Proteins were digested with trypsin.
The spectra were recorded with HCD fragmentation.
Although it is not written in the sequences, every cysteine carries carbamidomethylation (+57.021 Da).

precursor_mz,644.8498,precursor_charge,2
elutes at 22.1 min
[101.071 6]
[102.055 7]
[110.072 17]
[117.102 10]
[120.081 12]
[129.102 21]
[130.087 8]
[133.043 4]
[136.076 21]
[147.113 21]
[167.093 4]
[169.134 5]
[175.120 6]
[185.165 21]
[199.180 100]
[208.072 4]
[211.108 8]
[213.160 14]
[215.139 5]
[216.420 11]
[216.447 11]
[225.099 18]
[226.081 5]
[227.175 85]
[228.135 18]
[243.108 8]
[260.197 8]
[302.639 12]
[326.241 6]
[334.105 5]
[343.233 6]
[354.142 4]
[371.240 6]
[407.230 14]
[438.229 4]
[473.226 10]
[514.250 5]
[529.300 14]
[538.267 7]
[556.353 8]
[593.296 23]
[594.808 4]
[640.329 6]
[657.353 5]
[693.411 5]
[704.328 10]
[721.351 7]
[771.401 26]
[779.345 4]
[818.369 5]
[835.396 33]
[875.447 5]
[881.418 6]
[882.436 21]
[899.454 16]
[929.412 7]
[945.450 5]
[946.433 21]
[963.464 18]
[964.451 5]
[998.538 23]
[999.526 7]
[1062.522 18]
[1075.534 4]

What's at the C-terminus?
Lysine, K.

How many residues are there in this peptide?
Length: 11 residues.

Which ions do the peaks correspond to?
y1 +K (147.113) | y2 +L (260.197) | y3 +M[Oxidation] (407.230) | y5 +GE (593.296) | y6 +Q (721.351) | y7 +N (835.396) | y8 +Q (963.464) | y9 +V (1062.522) | b2 +LL (227.175) | b3 +V (326.241) | y1-H2O (129.102) | y1-NH3 (130.087) | y3-CH4SO (343.233) | y5-CH4SO (529.300) | y6-CH4SO (657.353) | y6-NH3 (704.328) | y7-CH4SO (771.401) | y7-NH3 (818.369) | y8-CH4SO (899.454) | y8-H2O (945.450) | y8-NH3 (946.433) | y8-H2O^2 (473.226) | a2 (199.180) | int. LV-CO (185.165) | int. LV (213.160) | int. VQ (228.135) | int. QN (243.108) | int. GEM[Oxidation] (334.105) | immonium Q (101.071) | immonium E (102.055)

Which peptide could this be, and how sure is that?
LLVQNQGEM[Oxidation]LK
Conf.: secure, 99%

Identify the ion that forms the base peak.
m/z 199.180, ion a2, the first 2 residues (LL), charge 1+, minus CO.

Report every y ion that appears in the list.
y1, y2, y3, y5, y6, y7, y8 and y9.

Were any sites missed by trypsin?
There are none.

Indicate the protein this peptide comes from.
ADP/ATP translocase (A0A068Y8Z3), residues 73 to 83.